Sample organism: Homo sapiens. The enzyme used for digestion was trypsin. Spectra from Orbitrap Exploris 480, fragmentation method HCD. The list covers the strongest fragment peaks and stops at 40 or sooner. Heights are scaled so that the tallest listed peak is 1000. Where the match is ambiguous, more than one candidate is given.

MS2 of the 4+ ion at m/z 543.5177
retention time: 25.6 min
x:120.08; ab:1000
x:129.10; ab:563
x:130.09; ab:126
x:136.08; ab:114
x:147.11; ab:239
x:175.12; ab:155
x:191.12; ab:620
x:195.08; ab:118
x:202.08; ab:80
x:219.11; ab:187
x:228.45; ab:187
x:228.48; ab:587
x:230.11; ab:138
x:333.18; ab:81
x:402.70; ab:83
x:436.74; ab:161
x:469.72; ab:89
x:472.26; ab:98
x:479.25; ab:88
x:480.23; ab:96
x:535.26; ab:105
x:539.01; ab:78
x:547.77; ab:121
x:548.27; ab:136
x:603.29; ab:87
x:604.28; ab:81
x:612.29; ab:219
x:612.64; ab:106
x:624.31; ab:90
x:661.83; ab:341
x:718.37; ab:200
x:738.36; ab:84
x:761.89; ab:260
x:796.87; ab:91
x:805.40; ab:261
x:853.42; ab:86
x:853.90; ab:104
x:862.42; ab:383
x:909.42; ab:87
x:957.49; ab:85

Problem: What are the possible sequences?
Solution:
* AFTQNSSLVEHERTHTGEK	0.99

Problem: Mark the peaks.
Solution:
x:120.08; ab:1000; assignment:immonium F
x:129.10; ab:563; assignment:y1-H2O
x:130.09; ab:126; assignment:y1-NH3
x:136.08; ab:114; assignment:n/a
x:147.11; ab:239; assignment:y1
x:175.12; ab:155; assignment:n/a
x:191.12; ab:620; assignment:a2
x:195.08; ab:118; assignment:n/a
x:202.08; ab:80; assignment:int NS
x:219.11; ab:187; assignment:b2
x:228.45; ab:187; assignment:n/a
x:228.48; ab:587; assignment:n/a
x:230.11; ab:138; assignment:int TQ
x:333.18; ab:81; assignment:y3
x:402.70; ab:83; assignment:n/a
x:436.74; ab:161; assignment:n/a
x:469.72; ab:89; assignment:n/a
x:472.26; ab:98; assignment:n/a
x:479.25; ab:88; assignment:y8^2
x:480.23; ab:96; assignment:n/a
x:535.26; ab:105; assignment:n/a
x:539.01; ab:78; assignment:p-H2O^4
x:547.77; ab:121; assignment:y9^2
x:548.27; ab:136; assignment:n/a
x:603.29; ab:87; assignment:y10-H2O^2
x:604.28; ab:81; assignment:n/a
x:612.29; ab:219; assignment:y10^2
x:612.64; ab:106; assignment:n/a
x:624.31; ab:90; assignment:n/a
x:661.83; ab:341; assignment:y11^2
x:718.37; ab:200; assignment:y12^2
x:738.36; ab:84; assignment:n/a
x:761.89; ab:260; assignment:y13^2
x:796.87; ab:91; assignment:n/a
x:805.40; ab:261; assignment:y14^2
x:853.42; ab:86; assignment:y15-H2O^2
x:853.90; ab:104; assignment:y15-NH3^2
x:862.42; ab:383; assignment:y15^2
x:909.42; ab:87; assignment:n/a
x:957.49; ab:85; assignment:y8

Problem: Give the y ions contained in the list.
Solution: y1, y3, y8, y9, y10, y11, y12, y13, y14 and y15.

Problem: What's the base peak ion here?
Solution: The ion immonium F accounts for m/z 120.08: the immonium ion of phenylalanine.

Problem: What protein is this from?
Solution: Zinc finger protein 501 (ZNF501, Q96CX3), residues 198 to 216.